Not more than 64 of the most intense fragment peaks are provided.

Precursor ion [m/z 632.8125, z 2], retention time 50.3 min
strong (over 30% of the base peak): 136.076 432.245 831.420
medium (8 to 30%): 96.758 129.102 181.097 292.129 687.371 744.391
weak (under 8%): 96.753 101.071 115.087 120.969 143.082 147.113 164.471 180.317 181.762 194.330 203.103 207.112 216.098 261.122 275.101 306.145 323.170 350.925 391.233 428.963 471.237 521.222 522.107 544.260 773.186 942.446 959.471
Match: AAYQSGPSAPTSK, 99%
Mods: none | Formula: C54H85N15O20 | Calculated mass: 1263.6095 Da | Precursor mass error: +0.7 ppm | Observed mass: 1263.610 Da
Interpreted peaks: 147.11 -> y1, 432.25 -> y4, 687.37 -> y7, 744.39 -> y8, 831.42 -> y9, 959.47 -> y10, 143.08 -> b2, 306.15 -> b3, 129.10 -> y1-H2O, 942.45 -> y10-NH3, 471.24 -> y10-H2O²⁺, 115.09 -> a2, 216.10 -> QS internal, 292.13 -> YQ internal, 101.07 -> immonium Q, 136.08 -> immonium Y

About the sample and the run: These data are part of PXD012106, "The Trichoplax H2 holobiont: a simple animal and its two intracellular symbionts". The sample was obtained from Trichoplax sp. H2. Sample conditions: material: whole animals. The digest was prepared with trypsin. Run on Q Exactive, fragmented with HCD.